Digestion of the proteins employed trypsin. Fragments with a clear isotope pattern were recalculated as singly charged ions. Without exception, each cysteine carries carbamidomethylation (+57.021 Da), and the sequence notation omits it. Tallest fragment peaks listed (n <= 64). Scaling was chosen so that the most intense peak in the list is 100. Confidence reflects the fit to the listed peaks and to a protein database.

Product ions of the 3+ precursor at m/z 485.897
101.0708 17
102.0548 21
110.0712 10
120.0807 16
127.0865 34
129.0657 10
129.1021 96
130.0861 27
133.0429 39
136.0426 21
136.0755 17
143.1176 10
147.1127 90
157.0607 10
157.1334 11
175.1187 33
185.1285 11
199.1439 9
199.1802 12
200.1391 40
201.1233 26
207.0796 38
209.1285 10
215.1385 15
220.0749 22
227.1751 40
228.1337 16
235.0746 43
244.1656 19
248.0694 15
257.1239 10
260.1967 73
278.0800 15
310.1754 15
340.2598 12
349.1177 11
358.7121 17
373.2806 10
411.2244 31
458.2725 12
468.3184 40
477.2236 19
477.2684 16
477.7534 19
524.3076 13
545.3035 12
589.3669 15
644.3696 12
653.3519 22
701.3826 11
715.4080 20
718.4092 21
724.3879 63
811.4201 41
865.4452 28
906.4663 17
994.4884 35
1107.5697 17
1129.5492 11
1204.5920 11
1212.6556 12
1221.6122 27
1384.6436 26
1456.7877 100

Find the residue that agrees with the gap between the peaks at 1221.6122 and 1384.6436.
Subtraction gives 163.0314, which matches the residue mass of methionine (M) with dioxidation (163.0303).

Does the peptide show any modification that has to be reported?
Yes. Modification(s): dioxidation on M2 and oxidation on M6.

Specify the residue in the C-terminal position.
K = lysine.

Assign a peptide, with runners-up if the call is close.
1. AM(+31.99)NLEM(+15.99)ESNLKK, probability 85%
2. anything else, probability 15%

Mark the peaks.
y1: 147.1127
y5: 589.3669
y6: 718.4092
y7: 865.4452
y8: 994.4884
y9: 1107.5697
y10: 1221.6122
y11: 1384.6436
b2: 235.0746
b3: 349.1177
y1-H2O: 129.1021
y1-NH3: 130.0861
y6-NH3: 701.3826
y10-NH3: 1204.5920
a2: 207.0796
imm(E): 102.0548

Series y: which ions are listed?
y1, y5, y6, y7, y8, y9, y10 and y11.